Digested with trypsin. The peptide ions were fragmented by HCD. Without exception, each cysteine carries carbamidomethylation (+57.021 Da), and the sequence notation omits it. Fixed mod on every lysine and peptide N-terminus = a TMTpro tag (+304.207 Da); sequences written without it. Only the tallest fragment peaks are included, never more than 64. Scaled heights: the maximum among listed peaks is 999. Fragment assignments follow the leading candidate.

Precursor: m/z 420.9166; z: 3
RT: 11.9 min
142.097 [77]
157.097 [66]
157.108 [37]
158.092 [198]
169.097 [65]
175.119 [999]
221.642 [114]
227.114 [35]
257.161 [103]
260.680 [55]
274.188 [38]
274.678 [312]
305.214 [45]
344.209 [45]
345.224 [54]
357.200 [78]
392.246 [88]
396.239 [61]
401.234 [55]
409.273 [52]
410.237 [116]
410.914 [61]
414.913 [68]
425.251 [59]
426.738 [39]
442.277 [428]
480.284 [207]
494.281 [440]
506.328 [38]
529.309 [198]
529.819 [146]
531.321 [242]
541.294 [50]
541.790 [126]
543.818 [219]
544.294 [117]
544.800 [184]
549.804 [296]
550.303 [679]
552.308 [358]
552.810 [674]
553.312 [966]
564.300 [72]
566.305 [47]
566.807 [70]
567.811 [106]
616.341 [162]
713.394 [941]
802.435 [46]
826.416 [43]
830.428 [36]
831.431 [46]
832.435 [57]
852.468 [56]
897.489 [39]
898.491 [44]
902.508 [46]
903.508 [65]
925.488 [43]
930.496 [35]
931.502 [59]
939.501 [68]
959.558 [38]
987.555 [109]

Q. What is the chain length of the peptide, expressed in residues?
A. 9 residues.

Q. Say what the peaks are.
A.
ion	m/z
y1	175.119
y7	713.394
b7^2	494.281
y4	442.277
b2^2	274.678
b2-17	531.321
b8^2	543.818
y1-17	158.092
y5	529.309
y6	616.341
b5^2	410.237
y4^2	221.642
b7	987.555
y2-17	257.161
b1	392.246
y7^2	357.200
precursor-18^3	414.913
internal-PA	169.097
y4-17	425.251
y8-17	852.468
b5-18^2	401.234
y3	345.224
b5-17	802.435
whole tag	305.214
y8-17^2	426.738
a7	959.558
y2	274.188
y1-18	157.108

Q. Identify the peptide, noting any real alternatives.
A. SRPSSPAVR
Confidence: firm

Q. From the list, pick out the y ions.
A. y1, y2, y3, y4, y5, y6 and y7.

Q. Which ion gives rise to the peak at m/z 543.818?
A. What appears at m/z 543.818 is b8^2, namely the first 8 residues (SRPSSPAV), charge 2+.

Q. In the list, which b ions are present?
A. b1, b2, b5, b7 and b8.